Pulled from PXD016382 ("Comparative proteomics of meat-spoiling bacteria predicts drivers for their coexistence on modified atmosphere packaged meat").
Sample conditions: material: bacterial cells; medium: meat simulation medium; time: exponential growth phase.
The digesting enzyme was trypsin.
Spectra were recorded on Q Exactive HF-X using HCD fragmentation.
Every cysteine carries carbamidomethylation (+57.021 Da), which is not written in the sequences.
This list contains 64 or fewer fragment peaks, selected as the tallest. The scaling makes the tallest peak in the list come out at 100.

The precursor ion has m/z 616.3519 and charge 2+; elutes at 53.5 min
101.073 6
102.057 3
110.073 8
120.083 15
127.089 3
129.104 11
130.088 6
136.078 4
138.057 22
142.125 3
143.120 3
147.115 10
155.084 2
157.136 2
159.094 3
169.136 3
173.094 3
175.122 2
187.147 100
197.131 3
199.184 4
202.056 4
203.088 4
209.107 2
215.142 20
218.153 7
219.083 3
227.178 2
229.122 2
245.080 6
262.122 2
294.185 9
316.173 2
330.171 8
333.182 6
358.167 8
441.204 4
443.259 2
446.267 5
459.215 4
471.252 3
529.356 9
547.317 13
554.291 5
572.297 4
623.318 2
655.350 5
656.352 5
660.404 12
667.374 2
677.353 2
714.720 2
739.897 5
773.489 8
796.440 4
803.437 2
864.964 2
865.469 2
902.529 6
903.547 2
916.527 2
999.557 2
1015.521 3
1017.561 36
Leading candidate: TIDELITLDAK
Assignment confidence: secure, 99%
Mods: none
Theoretical neutral mass: 1230.6707 Da
Matched intensity: 67%
Neutral mass: 1230.689 Da
Stretches of unproven order: T1-I2
Matched peaks: y1+ at 147.115, y2+ at 218.153, y3+ at 333.182, y4+ at 446.267, y5+ at 547.317, y6+ at 660.404, y7+ at 773.489, y8+ at 902.529, y9+ at 1017.561, b2+ at 215.142, b3+ at 330.171, b4+ at 459.215, b5+ at 572.297, y1-H2O+ at 129.104, y1-NH3+ at 130.088, y8-NH3++ at 443.259, y9-H2O+ at 999.557, b2-H2O+ at 197.131, b4-H2O+ at 441.204, b5-H2O+ at 554.291, b6-H2O+ at 667.374, a2+ at 187.147, internal LI-CO at 199.184, internal LI at 227.178, internal ID at 229.122, internal DE at 245.080, internal IDE at 358.167, internal IDEL at 471.252, Imm-E at 102.057